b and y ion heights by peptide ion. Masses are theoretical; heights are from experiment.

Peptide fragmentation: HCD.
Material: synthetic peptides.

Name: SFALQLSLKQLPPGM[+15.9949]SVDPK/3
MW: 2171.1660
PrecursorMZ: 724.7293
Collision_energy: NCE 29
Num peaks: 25
147.113 20 y1
235.108 29 b2
244.166 100 y2
306.145 36 b3
419.229 8 b4
472.231 34 y9^2+
547.287 7 b5
558.824 7 b10^2+
615.366 4 b11^2+
656.850 3 y12^2+
660.372 11 b6
713.392 5 y13^2+
747.404 4 b7
756.908 6 y14^2+
814.447 6 b15^2+
846.403 32 y8
860.488 8 b8
877.479 10 y16^2+
943.455 84 y9
969.540 8 y18^2+
988.583 10 b9
1056.539 6 y10
1116.641 26 b10
1184.598 4 y11
1229.725 23 b11

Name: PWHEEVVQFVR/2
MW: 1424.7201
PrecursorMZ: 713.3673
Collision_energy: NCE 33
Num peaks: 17
175.119 30 y1
274.187 5 y2
284.139 18 b2
421.198 16 b3
421.256 5 y3
439.214 2 b7^2+
549.314 10 y4
550.241 5 b4
571.801 100 y9^2+
648.383 14 y5
664.841 12 y10^2+
679.283 5 b5
747.451 15 y6
778.352 5 b6
876.494 38 y7
1005.536 55 y8
1142.595 35 y9

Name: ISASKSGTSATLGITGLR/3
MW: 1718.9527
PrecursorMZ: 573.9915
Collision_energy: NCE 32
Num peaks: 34
175.119 8 y1
201.123 14 b2
272.160 4 b3
280.182 1 y5^2+
288.203 1 y2
345.224 11 y3
359.193 1 b4
365.235 2 y7^2+
410.214 1 b9^2+
445.733 2 b10^2+
446.272 26 y4
496.256 5 b11^2+
552.798 1 b12^2+
559.356 16 y5
574.320 41 b6
616.378 100 y6
631.341 1 b7
637.851 3 b14^2+
681.391 3 y14^2+
724.907 3 y15^2+
729.462 20 y7
732.389 3 b8
760.426 6 y16^2+
803.942 14 y17^2+
819.421 3 b9
830.509 10 y8
890.458 6 b10
901.547 2 y9
988.579 3 y10
991.505 8 b11
1089.626 1 y11
1146.648 2 y12
1161.611 2 b13
1233.680 5 y13

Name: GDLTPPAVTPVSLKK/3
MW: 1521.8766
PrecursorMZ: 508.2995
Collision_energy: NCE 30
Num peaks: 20
147.113 7 y1
173.056 4 b2
275.208 3 y2
286.140 9 b3
336.226 5 y6^2+
386.750 2 y7^2+
387.187 10 b4
471.803 1 y9^2+
475.324 4 y4
520.329 16 y10^2+
568.856 100 y11^2+
574.392 1 y5
619.379 8 y12^2+
652.330 2 b7
671.445 15 y6
751.398 1 b8
772.493 6 y7
871.561 3 y8
942.598 4 y9
1039.651 15 y10

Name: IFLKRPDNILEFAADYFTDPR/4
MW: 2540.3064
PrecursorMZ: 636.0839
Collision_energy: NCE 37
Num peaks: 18
175.119 10 y1
261.160 4 b2
272.172 100 y2
387.199 2 y3
488.246 8 y4
492.785 1 b8^2+
549.327 2 b9^2+
635.315 9 y5
636.340 7 b16^3+
670.390 4 b11^2+
743.924 2 b12^2+
779.443 2 b13^2+
798.378 3 y6
872.475 4 b15^2+
913.405 1 y7
984.562 3 b8
1097.647 2 b9
1339.773 2 b11

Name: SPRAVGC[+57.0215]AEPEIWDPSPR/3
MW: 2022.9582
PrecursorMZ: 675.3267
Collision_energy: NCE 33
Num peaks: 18
175.119 14 y1
185.092 3 b2
272.172 6 y2
341.193 3 b3
359.204 4 y3
456.257 100 y4
548.775 6 y9^2+
568.320 4 b6
571.283 8 y5
634.309 4 b12^2+
728.351 11 b7
757.363 20 y6
799.388 15 b8
870.447 14 y7
928.431 44 b9
999.489 6 y8
1096.542 27 y9
1154.526 10 b11

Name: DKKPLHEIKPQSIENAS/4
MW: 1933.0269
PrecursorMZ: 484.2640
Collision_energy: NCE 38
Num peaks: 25
106.050 100 y1
157.097 1 b4^3+
177.087 13 y2
244.129 23 b2
360.214 18 b6^2+
372.224 14 b3
396.236 2 b10^3+
424.735 15 b7^2+
438.922 2 b11^3+
467.933 6 b12^3+
481.277 12 b8^2+
505.628 6 b13^3+
545.324 6 b9^2+
548.642 4 b14^3+
582.361 4 b5
586.656 3 b15^3+
657.880 10 b11^2+
701.396 16 b12^2+
719.420 13 b6
757.938 9 b13^2+
822.459 7 b14^2+
848.462 6 b7
879.481 3 b15^2+
961.547 11 b8
1089.641 5 b9

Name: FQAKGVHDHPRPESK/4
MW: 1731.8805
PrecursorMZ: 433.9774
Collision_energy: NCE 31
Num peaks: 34
147.113 13 y1
234.145 39 y2
276.134 36 b2
284.156 4 y7^3+
322.498 3 y8^3+
347.171 4 b3
357.201 20 y6^2+
368.184 18 y9^3+
373.189 3 b10^3+
384.711 2 b7^2+
420.214 12 y11^3+
425.223 64 b11^3+
425.730 95 y7^2+
442.225 11 b8^2+
457.574 6 b12^3+
460.240 9 y4
462.913 27 y12^3+
483.244 19 y8^2+
486.592 88 y13^3+
500.588 11 b13^3+
510.754 3 b9^2+
529.278 17 y14^3+
529.599 18 b14^3+
532.288 3 b5
551.773 33 y9^2+
601.307 8 y10^2+
616.341 2 y5
629.818 100 y11^2+
693.865 15 y12^2+
713.394 48 y6
729.384 4 y13^2+
850.453 15 y7
883.442 2 b8
965.480 4 y8

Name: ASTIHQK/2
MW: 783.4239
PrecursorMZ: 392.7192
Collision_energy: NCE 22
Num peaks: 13
147.113 18 y1
159.076 37 b2
260.124 5 b3
263.161 2 y4^2+
275.171 19 y2
313.685 55 y5^2+
357.201 85 y6^2+
412.230 47 y3
510.267 14 b5
525.314 42 y4
626.362 100 y5
638.326 8 b6
713.394 36 y6

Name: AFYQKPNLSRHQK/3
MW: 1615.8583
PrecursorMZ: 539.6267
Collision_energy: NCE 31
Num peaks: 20
147.113 6 y1
219.113 17 b2
275.171 2 y2
382.176 2 b3
412.230 1 y3
481.758 3 b8^2+
490.275 21 y8^2+
554.323 33 y9^2+
568.331 2 y4
618.352 22 y10^2+
638.330 1 b5
655.363 4 y5
671.854 2 b11^2+
699.884 100 y11^2+
735.884 3 b12^2+
768.448 2 y6
773.418 11 y12^2+
962.509 3 b8
979.543 29 y8
1107.638 3 y9

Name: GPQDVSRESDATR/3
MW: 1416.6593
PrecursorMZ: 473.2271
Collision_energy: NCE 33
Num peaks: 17
155.081 16 b2
175.119 8 y1
276.167 1 y2
283.140 3 b3
347.204 23 y3
398.167 3 b4
417.707 3 y7^2+
435.209 2 b8^2+
461.223 22 y8^2+
462.231 4 y4
510.757 45 y9^2+
549.263 5 y5
568.271 92 y10^2+
632.300 100 y11^2+
678.305 6 y6
680.826 1 y12^2+
1071.470 1 b10

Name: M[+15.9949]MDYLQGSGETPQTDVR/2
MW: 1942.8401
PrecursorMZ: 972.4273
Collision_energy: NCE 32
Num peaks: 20
175.119 18 y1
274.187 64 y2
279.083 23 b2
389.214 7 y3
394.110 58 b3
490.262 6 y4
557.173 28 b4
618.321 3 y5
670.258 12 b5
715.373 66 y6
798.316 4 b6
816.421 28 y7
945.464 9 y8
1002.485 31 y9
1089.517 26 y10
1146.539 100 y11
1274.597 58 y12
1387.681 30 y13
1550.745 6 y14
1665.771 11 y15